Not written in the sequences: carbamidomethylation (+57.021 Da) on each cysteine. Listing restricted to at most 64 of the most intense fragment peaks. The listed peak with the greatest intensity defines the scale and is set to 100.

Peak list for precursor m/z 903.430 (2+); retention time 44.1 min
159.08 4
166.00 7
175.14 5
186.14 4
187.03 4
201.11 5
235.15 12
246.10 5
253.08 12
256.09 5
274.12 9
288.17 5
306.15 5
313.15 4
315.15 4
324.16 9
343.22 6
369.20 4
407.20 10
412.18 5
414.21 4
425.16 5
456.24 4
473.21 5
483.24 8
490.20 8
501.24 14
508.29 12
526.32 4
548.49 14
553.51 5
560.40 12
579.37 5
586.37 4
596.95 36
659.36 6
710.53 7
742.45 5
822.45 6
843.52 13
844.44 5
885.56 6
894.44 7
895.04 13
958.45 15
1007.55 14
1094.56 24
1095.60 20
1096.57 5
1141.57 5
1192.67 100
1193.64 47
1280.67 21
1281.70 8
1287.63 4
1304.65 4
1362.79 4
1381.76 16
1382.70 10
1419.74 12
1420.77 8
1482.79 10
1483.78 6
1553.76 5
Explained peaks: y(1) +R at 175.14 | y(4) +MTT at 508.29 | y(5) +A at 579.37 | y(6) +Y at 742.45 | y(7) +T at 843.52 | y(8) +D at 958.45 | y(9)(2+) +H at 548.49 | y(10) +P at 1192.67 | y(10)(2+) at 596.95 | y(12) +GI at 1362.79 | y(13) +G at 1419.74 | y(13)(2+) at 710.53 | b(3) +DAS at 274.12 | b(6) +LGG at 501.24 | y(4)-18 at 490.20 | y(11)-18 at 1287.63 | b(3)-18 at 256.09 | b(4)-18 at 369.20 | b(6)-18 at 483.24 | b(13)-18 at 1280.67 | a(2) at 159.08 | a(3) at 246.10 | a(6) at 473.21 | a(7) at 586.37 | parent-18(2+) at 894.44 | y(7) M+1 at 844.44 | y(10) M+1 at 1193.64 | b(13)-18 M+1 at 1281.70 | y(13) M+1 at 1420.77
Top candidate: DASLGGIPHDTYAMTTR (99%)
Mods: none | Explained intensity: 59% | Cleavages seen: 12 of 16 | Taxon: Trypanosoma brucei | Neutral mass: 1804.845 Da | Order not shown by the fragments: D1-S3, M14-T16

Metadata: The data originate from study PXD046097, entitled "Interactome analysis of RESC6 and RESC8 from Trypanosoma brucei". The sample under study is from Trypanosoma brucei. Protease: trypsin. Setup: Orbitrap Fusion Lumos, HCD. Fragment m/z values are accurate only to about 0.5.